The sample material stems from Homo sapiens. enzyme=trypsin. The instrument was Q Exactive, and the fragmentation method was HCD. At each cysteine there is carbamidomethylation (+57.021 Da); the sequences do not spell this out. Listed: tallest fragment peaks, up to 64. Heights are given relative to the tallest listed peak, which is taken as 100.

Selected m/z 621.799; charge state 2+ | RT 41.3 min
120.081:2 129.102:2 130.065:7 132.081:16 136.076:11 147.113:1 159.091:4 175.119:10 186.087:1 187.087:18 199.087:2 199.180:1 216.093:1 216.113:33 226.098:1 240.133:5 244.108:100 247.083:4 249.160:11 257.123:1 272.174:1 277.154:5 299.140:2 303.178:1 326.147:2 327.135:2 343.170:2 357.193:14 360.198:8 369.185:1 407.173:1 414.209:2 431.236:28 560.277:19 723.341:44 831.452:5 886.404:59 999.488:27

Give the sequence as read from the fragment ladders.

For the precursor at m/z 621.799 in charge state 2+, the neutral mass is 1241.583 Da.

y series read C-terminus first; origin at water plus a proton (19.018):
y1 175.119: +156.101 = R
y2 303.178: +128.059 = Q
y3 360.198: +57.020 = G
y4 431.236: +71.038 = A
y5 560.277: +129.041 = E
y6 723.341: +163.064 = Y
y7 886.404: +163.063 = Y
y8 999.488: +113.084 = L/I
The whole peptide (MH+) lies 243.10 above the last y ion, matching a gap (could be D + K, or D + Q, or E + N, or G + W, in either order)

b ions in order from the N-terminus, measured from a proton (1.007):
b2 244.108: +243.101 = a gap (could be D + Q, or E + N, or G + W, in either order)
b3 357.193: +113.085 = L/I

Putting the steps together: [243.101 Da]LYYEAGQR. This is not a full sequence. Read L as L or I.

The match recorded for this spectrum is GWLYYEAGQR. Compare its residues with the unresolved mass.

GW accounts for the 243.101 gap (calc. 243.101).
Total: 1241.583 Da calculated, 1241.583 Da from the precursor.

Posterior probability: 99%
Fragment annotation:
244.11	b2
886.40	y7
723.34	y6
216.11	a2
431.24	y4
999.49	y8
560.28	y5
357.19	b3
249.16	internal LY-CO
136.08	imm Y
175.12	y1
360.20	y3
277.15	internal LY
159.09	imm W
414.21	y4-NH3
299.14	internal YY-CO
343.17	y3-NH3
327.14	internal YY
186.09	internal GQ
226.10	b2-H2O
303.18	y2
257.12	internal AGQ